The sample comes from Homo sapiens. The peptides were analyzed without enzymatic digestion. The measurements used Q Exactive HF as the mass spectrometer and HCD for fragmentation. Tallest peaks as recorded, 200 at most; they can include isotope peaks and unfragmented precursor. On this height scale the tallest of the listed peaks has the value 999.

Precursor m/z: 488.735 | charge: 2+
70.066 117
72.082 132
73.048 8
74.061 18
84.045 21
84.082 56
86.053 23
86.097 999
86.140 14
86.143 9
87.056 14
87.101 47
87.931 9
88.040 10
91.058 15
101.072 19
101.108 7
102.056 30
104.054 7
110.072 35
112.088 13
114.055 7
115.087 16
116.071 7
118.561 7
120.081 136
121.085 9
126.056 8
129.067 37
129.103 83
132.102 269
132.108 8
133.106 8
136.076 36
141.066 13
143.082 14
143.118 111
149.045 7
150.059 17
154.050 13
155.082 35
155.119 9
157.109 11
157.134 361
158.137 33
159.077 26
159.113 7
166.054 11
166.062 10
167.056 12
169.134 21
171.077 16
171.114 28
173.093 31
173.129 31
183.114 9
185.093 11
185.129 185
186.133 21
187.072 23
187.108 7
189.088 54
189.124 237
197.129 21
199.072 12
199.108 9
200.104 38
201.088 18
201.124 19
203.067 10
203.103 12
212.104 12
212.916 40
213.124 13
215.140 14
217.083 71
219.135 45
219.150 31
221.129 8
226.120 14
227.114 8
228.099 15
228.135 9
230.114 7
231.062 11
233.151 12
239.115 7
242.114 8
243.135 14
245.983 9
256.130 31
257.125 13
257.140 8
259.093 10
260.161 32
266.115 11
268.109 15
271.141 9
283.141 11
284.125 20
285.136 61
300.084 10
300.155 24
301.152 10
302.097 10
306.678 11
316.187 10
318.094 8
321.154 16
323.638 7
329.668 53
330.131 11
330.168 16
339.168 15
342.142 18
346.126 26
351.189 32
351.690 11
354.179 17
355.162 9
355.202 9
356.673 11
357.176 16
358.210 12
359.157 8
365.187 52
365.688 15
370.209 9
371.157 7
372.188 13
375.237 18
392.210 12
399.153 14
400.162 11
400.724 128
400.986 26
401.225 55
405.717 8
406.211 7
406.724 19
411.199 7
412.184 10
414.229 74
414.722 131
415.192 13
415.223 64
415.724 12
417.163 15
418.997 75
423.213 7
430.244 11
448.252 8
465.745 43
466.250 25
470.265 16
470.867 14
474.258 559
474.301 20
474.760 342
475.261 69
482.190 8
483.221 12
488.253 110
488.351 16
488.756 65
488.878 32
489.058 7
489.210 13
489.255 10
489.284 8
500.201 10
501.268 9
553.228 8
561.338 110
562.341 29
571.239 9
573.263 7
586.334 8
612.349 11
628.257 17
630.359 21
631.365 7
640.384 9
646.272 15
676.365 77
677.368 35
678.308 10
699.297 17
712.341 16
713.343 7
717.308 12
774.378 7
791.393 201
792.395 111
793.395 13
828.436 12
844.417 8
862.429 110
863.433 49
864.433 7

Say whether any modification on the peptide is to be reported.
Nope.

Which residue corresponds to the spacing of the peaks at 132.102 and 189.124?
Peak-to-peak difference 57.022; matches glycine (G), residue mass 57.021.

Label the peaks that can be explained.
* 132.102 = y1
* 189.124 = y2
* 260.161 = y3
* 217.083 = b2
* 346.126 = b3
* 417.163 = b4
* 646.272 = b7
* 717.308 = b8
* 171.114 = y2-H2O
* 199.072 = b2-H2O
* 399.153 = b4-H2O
* 500.201 = b5-H2O
* 571.239 = b6-H2O
* 628.257 = b7-H2O
* 699.297 = b8-H2O
* 189.088 = a2
* 200.104 = internal AGA
* 212.104 = internal TAG-H2O
* 230.114 = internal TAG
* 257.125 = internal GAAG
* 271.141 = internal AGAA
* 301.152 = internal ATAG
* 330.131 = internal EEA
* 74.061 = immonium T
* 84.045 = immonium E-H2O
* 86.097 = immonium L/I
* 102.056 = immonium E
* 133.106 = y1 iso1

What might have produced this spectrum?
  SEEATAGAAGL - 0.99